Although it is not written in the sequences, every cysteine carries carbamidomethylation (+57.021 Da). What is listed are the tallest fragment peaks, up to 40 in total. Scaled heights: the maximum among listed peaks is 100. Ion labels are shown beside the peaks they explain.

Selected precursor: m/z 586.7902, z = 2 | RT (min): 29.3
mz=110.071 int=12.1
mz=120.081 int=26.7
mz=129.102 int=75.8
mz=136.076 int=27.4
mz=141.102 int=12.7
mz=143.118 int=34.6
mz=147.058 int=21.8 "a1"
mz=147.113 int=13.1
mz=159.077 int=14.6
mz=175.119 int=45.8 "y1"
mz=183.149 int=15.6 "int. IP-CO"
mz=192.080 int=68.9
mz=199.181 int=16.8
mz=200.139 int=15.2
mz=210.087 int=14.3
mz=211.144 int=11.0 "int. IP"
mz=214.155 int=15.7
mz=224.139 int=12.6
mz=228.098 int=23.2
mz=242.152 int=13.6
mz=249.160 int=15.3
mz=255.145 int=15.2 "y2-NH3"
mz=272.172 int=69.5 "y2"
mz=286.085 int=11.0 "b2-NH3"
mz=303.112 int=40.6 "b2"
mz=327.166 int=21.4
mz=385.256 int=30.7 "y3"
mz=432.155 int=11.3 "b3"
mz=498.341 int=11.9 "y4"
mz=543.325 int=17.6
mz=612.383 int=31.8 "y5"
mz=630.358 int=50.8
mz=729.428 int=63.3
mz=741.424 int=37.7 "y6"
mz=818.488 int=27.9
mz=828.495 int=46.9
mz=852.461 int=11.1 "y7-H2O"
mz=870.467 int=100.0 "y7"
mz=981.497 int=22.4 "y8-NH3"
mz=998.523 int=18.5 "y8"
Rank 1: (+43.01)-MQEENIIPR - very likely, 85%
Modified residues: carbamylation on the N-terminus; Molecular formula: C48H81N15O17S; Error: +0.2 ppm; Matched intensity: 44%; Backbone bonds with an ion: 8 of 8; Protein: Leucine-rich PPR motif-containing protein, mitochondrial (LRPPRC, F6YN63); Species: Equus caballus; Residues whose order the peaks leave open: none

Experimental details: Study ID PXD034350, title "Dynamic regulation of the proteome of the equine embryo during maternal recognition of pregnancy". The sample originates from Equus caballus. Conditions of this sample: material: embryo (conceptus). Protein cleavage by trypsin. Which instrument and fragmentation? Q Exactive HF and HCD.